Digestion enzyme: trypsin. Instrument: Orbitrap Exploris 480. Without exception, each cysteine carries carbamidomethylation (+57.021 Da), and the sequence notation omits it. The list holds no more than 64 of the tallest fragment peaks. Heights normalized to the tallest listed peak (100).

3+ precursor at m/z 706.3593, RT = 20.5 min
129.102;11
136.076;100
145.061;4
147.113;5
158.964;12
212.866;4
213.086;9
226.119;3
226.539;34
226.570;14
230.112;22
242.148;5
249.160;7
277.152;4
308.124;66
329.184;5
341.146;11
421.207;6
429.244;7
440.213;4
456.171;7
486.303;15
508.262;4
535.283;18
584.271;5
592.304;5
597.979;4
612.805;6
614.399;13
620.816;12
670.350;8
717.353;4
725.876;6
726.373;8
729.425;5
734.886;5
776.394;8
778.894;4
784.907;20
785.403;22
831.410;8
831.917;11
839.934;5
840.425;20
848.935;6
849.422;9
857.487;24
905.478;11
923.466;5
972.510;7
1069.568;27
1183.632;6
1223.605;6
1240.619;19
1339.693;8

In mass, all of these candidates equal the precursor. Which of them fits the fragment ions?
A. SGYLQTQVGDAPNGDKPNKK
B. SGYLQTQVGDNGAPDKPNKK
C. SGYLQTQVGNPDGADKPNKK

SGYLQTQVGNPDGADKPNKK (C). Series b and y, matched ions: 15 for A, 15 for B and 20 for C.

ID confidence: very high
Identified fragments: 129.102 [y1-H2O], 136.076 [Y immonium], 145.061 [b2], 147.113 [y1], 213.086 [internal-PD], 230.112 [internal-QT], 242.148 [internal-LQ], 308.124 [b3], 329.184 [internal-TQV], 341.146 [internal-PDGA], 421.207 [b4], 429.244 [y8^2], 456.171 [internal-PDGAD], 486.303 [y4], 535.283 [y10^2], 584.271 [internal-PDGADK], 592.304 [y11^2], 614.399 [y5], 620.816 [y12^2], 670.350 [y13^2], 725.876 [y14-NH3^2], 726.373 [y14-NH3^2 M+1], 729.425 [y6], 776.394 [y15-NH3^2], 784.907 [y15^2], 785.403 [y15^2 M+1], 839.934 [y16-H2O^2], 840.425 [y16-NH3^2], 848.935 [y16^2], 857.487 [y8], 905.478 [y17^2], 972.510 [y9], 1069.568 [y10], 1223.605 [y12-NH3], 1240.619 [y12], 1339.693 [y13]